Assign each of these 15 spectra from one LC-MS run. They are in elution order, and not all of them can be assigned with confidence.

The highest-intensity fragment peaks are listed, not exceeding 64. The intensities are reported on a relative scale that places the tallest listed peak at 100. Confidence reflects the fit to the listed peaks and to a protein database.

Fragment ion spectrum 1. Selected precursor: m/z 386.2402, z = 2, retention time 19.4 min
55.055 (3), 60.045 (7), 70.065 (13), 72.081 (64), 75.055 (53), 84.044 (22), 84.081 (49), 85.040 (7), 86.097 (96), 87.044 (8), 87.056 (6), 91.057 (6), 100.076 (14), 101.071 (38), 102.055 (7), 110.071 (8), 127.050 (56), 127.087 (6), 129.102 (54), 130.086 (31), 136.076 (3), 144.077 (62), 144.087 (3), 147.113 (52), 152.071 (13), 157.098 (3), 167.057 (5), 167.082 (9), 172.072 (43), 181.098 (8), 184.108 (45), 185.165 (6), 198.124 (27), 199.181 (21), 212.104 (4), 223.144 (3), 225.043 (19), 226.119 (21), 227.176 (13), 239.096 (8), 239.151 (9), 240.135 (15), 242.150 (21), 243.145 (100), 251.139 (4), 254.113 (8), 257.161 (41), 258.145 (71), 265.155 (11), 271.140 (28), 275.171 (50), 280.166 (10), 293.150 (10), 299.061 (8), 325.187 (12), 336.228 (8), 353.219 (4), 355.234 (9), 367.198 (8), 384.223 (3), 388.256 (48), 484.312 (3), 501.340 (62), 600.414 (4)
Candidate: VLGNIQK
Estimated confidence: 0.60
Close rivals: none found
Interpreted peaks:
147.113 → y1
275.171 → y2
388.256 → y3
280.166 → y5^2
384.223 → b4
129.102 → y1-H2O
130.086 → y1-NH3
257.161 → y2-H2O
258.145 → y2-NH3
367.198 → b4-NH3
185.165 → a2
72.081 → imm. V
84.044 → imm. Q-NH3
84.081 → imm. K-NH3
86.097 → imm. L/I
87.056 → imm. N
101.071 → imm. Q

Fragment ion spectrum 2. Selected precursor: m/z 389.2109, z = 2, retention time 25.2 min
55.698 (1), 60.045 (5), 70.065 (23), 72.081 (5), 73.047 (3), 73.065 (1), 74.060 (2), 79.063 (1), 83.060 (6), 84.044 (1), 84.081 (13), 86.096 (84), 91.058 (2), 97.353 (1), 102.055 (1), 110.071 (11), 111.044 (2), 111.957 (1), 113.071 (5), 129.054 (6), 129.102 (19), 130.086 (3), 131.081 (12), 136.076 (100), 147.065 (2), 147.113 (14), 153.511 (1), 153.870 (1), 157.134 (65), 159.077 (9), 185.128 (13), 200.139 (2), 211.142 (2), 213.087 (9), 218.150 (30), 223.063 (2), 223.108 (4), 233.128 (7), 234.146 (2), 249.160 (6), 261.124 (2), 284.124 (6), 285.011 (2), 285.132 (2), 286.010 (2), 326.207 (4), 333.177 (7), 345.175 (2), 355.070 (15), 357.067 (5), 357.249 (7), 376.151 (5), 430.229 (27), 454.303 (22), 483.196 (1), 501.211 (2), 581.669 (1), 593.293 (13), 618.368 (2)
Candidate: ALYPDAK
Estimated confidence: 0.98
Close rivals: none found
Interpreted peaks:
147.113 → y1
218.150 → y2
333.177 → y3
430.229 → y4
593.293 → y5
185.128 → b2
129.102 → y1-H2O
130.086 → y1-NH3
200.139 → y2-H2O
345.175 → y6-NH3^2
157.134 → a2
213.087 → int. PD
233.128 → int. YP-CO
261.124 → int. YP
284.124 → int. PDA
376.151 → int. YPD
70.065 → imm. P
84.081 → imm. K-NH3
86.096 → imm. L/I
136.076 → imm. Y

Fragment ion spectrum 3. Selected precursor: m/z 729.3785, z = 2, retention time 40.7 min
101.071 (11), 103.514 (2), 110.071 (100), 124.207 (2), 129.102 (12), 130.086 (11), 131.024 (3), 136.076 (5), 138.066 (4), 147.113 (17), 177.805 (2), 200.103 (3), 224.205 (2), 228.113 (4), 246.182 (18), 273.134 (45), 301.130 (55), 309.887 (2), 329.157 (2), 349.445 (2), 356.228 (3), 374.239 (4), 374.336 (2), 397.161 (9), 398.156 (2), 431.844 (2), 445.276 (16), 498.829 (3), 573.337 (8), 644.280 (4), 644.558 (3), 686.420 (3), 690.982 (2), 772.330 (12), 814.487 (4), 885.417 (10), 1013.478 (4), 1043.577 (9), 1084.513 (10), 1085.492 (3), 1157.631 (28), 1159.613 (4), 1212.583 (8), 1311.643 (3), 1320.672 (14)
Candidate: HYNTQQLQAQVK
Estimated confidence: 0.99
Close rivals: none found
Interpreted peaks:
147.113 → y1
246.182 → y2
374.239 → y3
445.276 → y4
573.337 → y5
686.420 → y6
814.487 → y7
1043.577 → y9
1157.631 → y10
1320.672 → y11
301.130 → b2
644.280 → b5
772.330 → b6
885.417 → b7
1013.478 → b8
1084.513 → b9
1212.583 → b10
1311.643 → b11
129.102 → y1-H2O
130.086 → y1-NH3
356.228 → y3-H2O
397.161 → b3-H2O
273.134 → a2
200.103 → int. QA
101.071 → imm. Q
110.071 → imm. H
136.076 → imm. Y

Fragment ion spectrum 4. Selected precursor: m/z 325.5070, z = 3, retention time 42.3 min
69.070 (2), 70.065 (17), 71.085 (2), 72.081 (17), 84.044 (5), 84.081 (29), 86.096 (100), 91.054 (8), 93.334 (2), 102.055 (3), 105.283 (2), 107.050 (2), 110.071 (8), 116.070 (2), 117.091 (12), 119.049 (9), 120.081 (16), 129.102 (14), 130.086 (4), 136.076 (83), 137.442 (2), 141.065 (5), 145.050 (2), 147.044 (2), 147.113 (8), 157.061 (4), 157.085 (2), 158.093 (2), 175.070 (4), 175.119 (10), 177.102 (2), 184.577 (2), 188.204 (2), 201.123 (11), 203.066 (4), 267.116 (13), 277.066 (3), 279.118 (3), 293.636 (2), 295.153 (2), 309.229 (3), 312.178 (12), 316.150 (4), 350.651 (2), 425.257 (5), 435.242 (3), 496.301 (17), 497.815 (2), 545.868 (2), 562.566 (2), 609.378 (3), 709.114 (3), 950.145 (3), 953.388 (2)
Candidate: YSDLALHR
Estimated confidence: 0.85
Close rivals: none found
Interpreted peaks:
175.119 → y1
312.178 → y2
425.257 → y3
496.301 → y4
609.378 → y5
158.093 → y1-NH3
295.153 → y2-NH3
175.070 → int. SD-CO
203.066 → int. SD
316.150 → int. SDL
86.096 → imm. L/I
110.071 → imm. H
136.076 → imm. Y

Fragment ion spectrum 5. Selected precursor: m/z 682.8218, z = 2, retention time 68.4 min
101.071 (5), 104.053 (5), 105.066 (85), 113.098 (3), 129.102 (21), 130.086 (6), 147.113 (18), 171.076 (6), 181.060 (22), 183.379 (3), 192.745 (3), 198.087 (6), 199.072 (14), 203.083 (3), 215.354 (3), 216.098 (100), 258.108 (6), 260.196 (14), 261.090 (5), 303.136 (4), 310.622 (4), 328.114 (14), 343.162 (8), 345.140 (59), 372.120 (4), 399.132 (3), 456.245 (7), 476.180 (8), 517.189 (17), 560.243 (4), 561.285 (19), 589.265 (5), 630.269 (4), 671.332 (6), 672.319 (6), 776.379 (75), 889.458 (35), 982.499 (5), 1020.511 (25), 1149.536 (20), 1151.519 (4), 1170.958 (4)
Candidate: SQEMISQGEDIK
Estimated confidence: 0.99
Close rivals: none found
Interpreted peaks:
147.113 → y1
260.196 → y2
561.285 → y5
776.379 → y7
889.458 → y8
1020.511 → y9
1149.536 → y10
216.098 → b2
345.140 → b3
476.180 → b4
589.265 → b5
129.102 → y1-H2O
130.086 → y1-NH3
671.332 → y6-H2O
672.319 → y6-NH3
198.087 → b2-H2O
199.072 → b2-NH3
328.114 → b3-NH3
258.108 → int. QE
261.090 → int. EM
101.071 → imm. Q
104.053 → imm. M

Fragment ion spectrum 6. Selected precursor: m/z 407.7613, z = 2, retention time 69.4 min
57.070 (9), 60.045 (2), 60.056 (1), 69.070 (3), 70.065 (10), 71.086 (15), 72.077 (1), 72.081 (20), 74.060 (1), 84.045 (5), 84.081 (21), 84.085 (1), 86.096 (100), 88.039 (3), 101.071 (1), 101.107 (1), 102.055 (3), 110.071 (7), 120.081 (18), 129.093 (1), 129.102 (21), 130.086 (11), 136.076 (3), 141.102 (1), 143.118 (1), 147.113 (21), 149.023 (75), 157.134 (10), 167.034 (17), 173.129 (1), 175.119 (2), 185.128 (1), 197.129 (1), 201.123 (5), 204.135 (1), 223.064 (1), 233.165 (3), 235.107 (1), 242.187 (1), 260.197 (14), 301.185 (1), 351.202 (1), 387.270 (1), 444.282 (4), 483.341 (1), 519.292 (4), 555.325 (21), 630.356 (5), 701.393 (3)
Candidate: unidentified

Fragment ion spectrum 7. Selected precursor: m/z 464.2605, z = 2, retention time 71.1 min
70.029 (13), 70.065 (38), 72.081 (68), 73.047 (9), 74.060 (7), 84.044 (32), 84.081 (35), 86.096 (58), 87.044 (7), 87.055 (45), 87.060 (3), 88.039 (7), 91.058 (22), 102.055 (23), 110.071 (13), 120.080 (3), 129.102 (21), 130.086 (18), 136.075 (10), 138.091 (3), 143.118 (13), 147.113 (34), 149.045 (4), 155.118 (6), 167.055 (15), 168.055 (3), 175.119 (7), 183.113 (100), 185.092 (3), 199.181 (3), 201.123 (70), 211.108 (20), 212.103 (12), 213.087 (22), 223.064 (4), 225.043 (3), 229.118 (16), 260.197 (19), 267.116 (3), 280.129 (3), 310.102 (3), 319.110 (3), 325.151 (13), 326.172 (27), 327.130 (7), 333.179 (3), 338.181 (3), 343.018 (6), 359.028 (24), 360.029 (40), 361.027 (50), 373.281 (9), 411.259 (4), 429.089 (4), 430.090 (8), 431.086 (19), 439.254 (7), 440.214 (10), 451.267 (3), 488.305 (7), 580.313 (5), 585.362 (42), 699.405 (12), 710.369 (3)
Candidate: EVNPDIIK
Estimated confidence: 0.99
Close rivals: none found
Interpreted peaks:
147.113 → y1
260.197 → y2
373.281 → y3
488.305 → y4
585.362 → y5
699.405 → y6
229.118 → b2
440.214 → b4
129.102 → y1-H2O
130.086 → y1-NH3
211.108 → b2-H2O
325.151 → b3-H2O
102.055 → a1
201.123 → a2
185.092 → int. PD-CO
212.103 → int. NP
213.087 → int. PD
326.172 → int. PDI
327.130 → int. NPD
439.254 → int. PDII
70.065 → imm. P
72.081 → imm. V
84.044 → imm. E-H2O
84.081 → imm. K-NH3
86.096 → imm. L/I
87.055 → imm. N
88.039 → imm. D

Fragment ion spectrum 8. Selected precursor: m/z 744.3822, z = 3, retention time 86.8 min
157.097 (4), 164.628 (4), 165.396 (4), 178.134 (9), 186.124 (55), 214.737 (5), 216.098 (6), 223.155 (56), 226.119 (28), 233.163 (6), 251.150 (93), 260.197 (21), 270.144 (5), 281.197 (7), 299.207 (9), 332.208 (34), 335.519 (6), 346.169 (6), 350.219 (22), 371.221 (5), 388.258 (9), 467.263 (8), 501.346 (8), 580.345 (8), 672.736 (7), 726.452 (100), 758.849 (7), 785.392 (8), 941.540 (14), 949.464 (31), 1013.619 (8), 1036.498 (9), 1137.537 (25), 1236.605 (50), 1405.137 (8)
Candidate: GKIEGYHTSTSESQPQLQLK
Estimated confidence: 0.90
Close rivals: none found
Interpreted peaks:
260.197 → y2
388.258 → y3
501.346 → y4
726.452 → y6
941.540 → y8
186.124 → b2
299.207 → b3
785.392 → b7
281.197 → b3-H2O
467.263 → b5-H2O
580.345 → int. PQLQL

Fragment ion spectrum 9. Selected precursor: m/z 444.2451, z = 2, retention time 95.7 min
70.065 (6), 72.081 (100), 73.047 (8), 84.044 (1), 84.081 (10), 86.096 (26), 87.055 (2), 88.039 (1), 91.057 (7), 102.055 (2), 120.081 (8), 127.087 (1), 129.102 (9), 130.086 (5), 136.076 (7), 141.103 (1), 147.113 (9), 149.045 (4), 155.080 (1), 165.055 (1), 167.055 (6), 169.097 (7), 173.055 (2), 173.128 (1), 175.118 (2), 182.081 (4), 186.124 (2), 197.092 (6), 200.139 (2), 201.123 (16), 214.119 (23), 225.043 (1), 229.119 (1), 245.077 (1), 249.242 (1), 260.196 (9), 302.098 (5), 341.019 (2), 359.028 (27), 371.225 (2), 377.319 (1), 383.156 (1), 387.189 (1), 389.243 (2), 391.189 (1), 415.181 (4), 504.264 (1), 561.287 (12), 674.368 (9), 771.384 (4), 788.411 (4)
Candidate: VNLGDELK
Estimated confidence: 0.99
Close rivals: none found
Interpreted peaks:
147.113 → y1
260.196 → y2
389.243 → y3
504.264 → y4
561.287 → y5
674.368 → y6
788.411 → y7
214.119 → b2
129.102 → y1-H2O
130.086 → y1-NH3
371.225 → y3-H2O
771.384 → y7-NH3
197.092 → b2-NH3
186.124 → a2
173.055 → int. GD
245.077 → int. DE
302.098 → int. GDE
415.181 → int. LGDE
72.081 → imm. V
84.044 → imm. E-H2O
84.081 → imm. K-NH3
86.096 → imm. L/I
87.055 → imm. N
88.039 → imm. D
102.055 → imm. E

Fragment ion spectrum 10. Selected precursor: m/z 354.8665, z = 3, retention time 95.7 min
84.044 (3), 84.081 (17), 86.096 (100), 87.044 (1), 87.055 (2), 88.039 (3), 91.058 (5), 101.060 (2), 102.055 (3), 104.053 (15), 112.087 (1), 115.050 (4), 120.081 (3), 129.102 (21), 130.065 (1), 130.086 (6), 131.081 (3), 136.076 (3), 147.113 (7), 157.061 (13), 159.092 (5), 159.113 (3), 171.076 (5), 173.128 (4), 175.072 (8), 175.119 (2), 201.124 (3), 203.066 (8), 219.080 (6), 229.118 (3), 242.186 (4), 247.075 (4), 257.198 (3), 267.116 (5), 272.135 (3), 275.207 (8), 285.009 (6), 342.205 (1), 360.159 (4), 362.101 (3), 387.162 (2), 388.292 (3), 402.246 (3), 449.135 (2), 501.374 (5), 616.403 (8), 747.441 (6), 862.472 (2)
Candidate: SLMDLEVKK
Estimated confidence: 0.60
Close rivals: none found
Interpreted peaks:
147.113 → y1
275.207 → y2
616.403 → y5
862.472 → y7
201.124 → b2
129.102 → y1-H2O
130.086 → y1-NH3
257.198 → y2-H2O
173.128 → a2
219.080 → int. MD-CO
229.118 → int. DL
247.075 → int. MD
342.205 → int. LEV
360.159 → int. LMD
84.044 → imm. E-H2O
84.081 → imm. K-NH3
86.096 → imm. L/I
88.039 → imm. D
102.055 → imm. E
104.053 → imm. M

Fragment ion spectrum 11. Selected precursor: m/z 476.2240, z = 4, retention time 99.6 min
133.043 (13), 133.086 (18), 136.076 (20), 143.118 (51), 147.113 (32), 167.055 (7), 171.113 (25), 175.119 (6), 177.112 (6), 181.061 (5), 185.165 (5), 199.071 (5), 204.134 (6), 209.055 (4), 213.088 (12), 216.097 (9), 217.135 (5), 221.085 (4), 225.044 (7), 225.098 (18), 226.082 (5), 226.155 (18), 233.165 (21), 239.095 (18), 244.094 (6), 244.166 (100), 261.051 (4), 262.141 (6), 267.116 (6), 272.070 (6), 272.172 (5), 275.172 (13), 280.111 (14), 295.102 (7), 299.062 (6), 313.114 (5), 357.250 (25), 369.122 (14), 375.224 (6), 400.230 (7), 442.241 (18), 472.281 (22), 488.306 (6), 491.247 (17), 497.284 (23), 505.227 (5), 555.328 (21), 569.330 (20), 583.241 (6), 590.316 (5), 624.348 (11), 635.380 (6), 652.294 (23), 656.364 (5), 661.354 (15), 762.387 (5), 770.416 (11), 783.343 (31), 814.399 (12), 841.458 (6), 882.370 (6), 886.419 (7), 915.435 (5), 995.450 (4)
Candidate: NEC(cam)FLSHKDDSPDLPK
Estimated confidence: 0.98
Close rivals: none found
Interpreted peaks:
147.113 → y1
244.166 → y2
357.250 → y3
472.281 → y4
569.330 → y5
656.364 → y6
886.419 → y8
244.094 → b2
226.155 → y2-H2O
226.082 → b2-H2O
216.097 → a2
133.043 → imm. C(cam)

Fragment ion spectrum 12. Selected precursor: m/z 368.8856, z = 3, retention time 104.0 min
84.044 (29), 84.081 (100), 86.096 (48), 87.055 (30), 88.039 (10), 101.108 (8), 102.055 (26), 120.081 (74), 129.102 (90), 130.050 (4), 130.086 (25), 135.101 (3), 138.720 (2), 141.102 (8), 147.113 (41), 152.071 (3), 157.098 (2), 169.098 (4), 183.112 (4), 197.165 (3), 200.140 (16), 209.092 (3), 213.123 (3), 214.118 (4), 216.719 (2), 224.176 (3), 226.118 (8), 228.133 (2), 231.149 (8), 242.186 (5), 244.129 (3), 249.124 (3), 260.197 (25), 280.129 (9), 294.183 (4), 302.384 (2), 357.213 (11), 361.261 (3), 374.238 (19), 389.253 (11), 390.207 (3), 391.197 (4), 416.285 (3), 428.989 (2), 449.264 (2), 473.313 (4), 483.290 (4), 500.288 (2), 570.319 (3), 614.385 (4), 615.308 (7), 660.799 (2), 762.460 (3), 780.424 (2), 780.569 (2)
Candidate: KLFENVNIK
Estimated confidence: 0.99
Close rivals: none found
Interpreted peaks:
147.113 → y1
260.197 → y2
374.238 → y3
473.313 → y4
294.183 → y5^2
242.186 → b2
389.253 → b3
129.102 → y1-H2O
130.086 → y1-NH3
357.213 → y3-NH3
570.319 → y5-NH3
224.176 → b2-H2O
500.288 → b4-H2O
615.308 → b5-NH3
101.108 → a1
361.261 → a3
200.140 → int. NI-CO
214.118 → int. NV
228.133 → int. NI
84.044 → imm. E-H2O
84.081 → imm. K-NH3
86.096 → imm. L/I
87.055 → imm. N
102.055 → imm. E
120.081 → imm. F

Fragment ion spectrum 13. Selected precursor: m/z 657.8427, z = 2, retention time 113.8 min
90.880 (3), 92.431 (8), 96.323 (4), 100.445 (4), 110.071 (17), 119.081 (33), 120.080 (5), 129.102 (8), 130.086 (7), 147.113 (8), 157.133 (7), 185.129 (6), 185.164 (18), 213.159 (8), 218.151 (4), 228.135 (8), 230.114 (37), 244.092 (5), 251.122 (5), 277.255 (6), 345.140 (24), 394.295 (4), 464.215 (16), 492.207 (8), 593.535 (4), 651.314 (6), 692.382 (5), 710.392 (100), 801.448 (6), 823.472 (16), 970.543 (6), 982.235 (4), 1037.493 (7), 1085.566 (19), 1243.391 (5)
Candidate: TQDFIPIHTSR
Estimated confidence: 0.90
Close rivals: none found
Interpreted peaks:
710.392 → y6
823.472 → y7
970.543 → y8
1085.566 → y9
230.114 → b2
345.140 → b3
492.207 → b4
692.382 → y6-H2O
464.215 → a4
244.092 → int. QD
110.071 → imm. H
120.080 → imm. F

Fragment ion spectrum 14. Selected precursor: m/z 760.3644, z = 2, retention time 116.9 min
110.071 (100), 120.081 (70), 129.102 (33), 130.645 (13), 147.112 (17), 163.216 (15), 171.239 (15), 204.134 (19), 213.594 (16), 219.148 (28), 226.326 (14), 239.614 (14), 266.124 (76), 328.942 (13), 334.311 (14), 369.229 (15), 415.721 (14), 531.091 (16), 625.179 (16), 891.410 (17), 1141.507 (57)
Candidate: AGHLSYLGDC(cam)EIGK
Estimated confidence: 0.90
Close rivals: none found
Interpreted peaks:
147.112 → y1
204.134 → y2
891.410 → y8
1141.507 → y10
266.124 → b3
129.102 → y1-H2O
110.071 → imm. H

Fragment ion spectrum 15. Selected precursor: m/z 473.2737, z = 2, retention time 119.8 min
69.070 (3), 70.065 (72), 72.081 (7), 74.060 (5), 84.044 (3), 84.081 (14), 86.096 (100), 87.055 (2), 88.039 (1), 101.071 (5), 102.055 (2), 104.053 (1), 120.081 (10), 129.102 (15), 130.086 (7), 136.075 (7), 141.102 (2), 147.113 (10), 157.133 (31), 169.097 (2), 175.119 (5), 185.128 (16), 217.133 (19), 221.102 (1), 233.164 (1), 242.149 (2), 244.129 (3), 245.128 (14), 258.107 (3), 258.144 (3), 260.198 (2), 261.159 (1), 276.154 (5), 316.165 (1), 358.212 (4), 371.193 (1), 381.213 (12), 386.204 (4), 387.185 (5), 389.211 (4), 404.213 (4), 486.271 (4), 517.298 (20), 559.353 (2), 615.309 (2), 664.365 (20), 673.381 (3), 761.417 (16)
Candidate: IAPFLQEK
Estimated confidence: 0.98
Close rivals: none found
Interpreted peaks:
147.113 → y1
276.154 → y2
404.213 → y3
517.298 → y4
664.365 → y5
761.417 → y6
381.213 → y6^2
185.128 → b2
129.102 → y1-H2O
130.086 → y1-NH3
258.144 → y2-H2O
386.204 → y3-H2O
387.185 → y3-NH3
157.133 → a2
141.102 → int. AP-CO
169.097 → int. AP
217.133 → int. PF-CO
233.164 → int. FL-CO
242.149 → int. LQ
245.128 → int. PF
258.107 → int. QE
261.159 → int. FL
316.165 → int. APF
358.212 → int. PFL
371.193 → int. LQE
486.271 → int. PFLQ
615.309 → int. PFLQE
70.065 → imm. P
84.044 → imm. E-H2O
84.081 → imm. K-NH3
86.096 → imm. L/I
101.071 → imm. Q
102.055 → imm. E
120.081 → imm. F

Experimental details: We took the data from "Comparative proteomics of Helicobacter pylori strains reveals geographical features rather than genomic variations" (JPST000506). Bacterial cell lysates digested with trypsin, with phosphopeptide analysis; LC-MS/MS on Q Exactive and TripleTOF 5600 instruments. The proteins were cleaved with trypsin.